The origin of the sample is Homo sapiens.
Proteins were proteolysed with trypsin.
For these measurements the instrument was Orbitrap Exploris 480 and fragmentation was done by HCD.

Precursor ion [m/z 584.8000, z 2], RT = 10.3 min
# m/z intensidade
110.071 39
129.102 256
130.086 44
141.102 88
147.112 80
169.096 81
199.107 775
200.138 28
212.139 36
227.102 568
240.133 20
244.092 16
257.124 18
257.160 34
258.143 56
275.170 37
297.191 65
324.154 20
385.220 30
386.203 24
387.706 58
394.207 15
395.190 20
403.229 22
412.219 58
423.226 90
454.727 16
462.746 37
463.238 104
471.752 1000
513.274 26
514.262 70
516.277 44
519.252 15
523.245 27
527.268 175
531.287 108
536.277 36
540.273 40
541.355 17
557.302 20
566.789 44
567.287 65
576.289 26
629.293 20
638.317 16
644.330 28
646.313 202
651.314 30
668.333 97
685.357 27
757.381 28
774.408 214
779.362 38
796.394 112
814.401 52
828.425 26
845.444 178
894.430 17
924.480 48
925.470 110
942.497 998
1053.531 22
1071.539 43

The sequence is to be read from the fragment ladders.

In neutral form, the 2+ precursor at m/z 584.8000 has a mass of 1167.585 Da.

Stepping through the y ions from the C-terminus, beginning from water plus a proton (19.018):
y1 147.112: +128.094 = K
y2 275.170: +128.058 = Q
y3 403.229: +128.059 = Q
y4 531.287: +128.058 = Q
y5 646.313: +115.026 = D
y6 774.408: +128.095 = K
y7 845.444: +71.036 = A
y8 942.497: +97.053 = P
y9 1071.539: +129.042 = E
Whole peptide (MH+) minus the last y ion: 97.05 = P

Series: b; read from: N-terminus; start: a proton (1.007):
b2 227.102: +226.095 = a gap that could be E + P
b3 324.154: +97.052 = P
b4 395.190: +71.036 = A
b6 638.317: +243.127 = a gap that could be D + K, or R + S
b8 894.430: +256.113 = possibly Q + Q
From the final b ion to the full peptide (MH+, water subtracted): 256.15 = a gap that could be K + Q

Match: PEPAKDQQQK, calculated mass 1167.588 Da.

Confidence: near certain
Assigned peaks: y8++ at 471.752; y8 at 942.497; a2 at 199.107; b2 at 227.102; y1-H2O at 129.102; y6 at 774.408; y5 at 646.313; y7 at 845.444; y9-H2O++ at 527.268; y8-NH3 at 925.470; y4 at 531.287; y8-NH3++ at 463.238; int PAKDQQ at 668.333; y7++ at 423.226; int PA-CO at 141.102; int PA at 169.096; y1 at 147.112; y4-NH3 at 514.262; int PAK at 297.191; int PAKD at 412.219; y6++ at 387.706; y2-NH3 at 258.143; y8-H2O at 924.480; y1-NH3 at 130.086; y9 at 1071.539; int PAKDQ at 540.273; y2 at 275.170; y8-H2O++ at 462.746; y9++ at 536.277; y2-H2O at 257.160; y3-H2O at 385.220; y6-NH3 at 757.381; int AK at 200.138; parent-NH3++ at 576.289; y7-NH3 at 828.425; y4-H2O at 513.274; y3-NH3 at 386.203; y9-H2O at 1053.531; y3 at 403.229; b4 at 395.190; y5-NH3 at 629.293; b3 at 324.154; int QQ at 257.124; b8 at 894.430; int DQ at 244.092; b6 at 638.317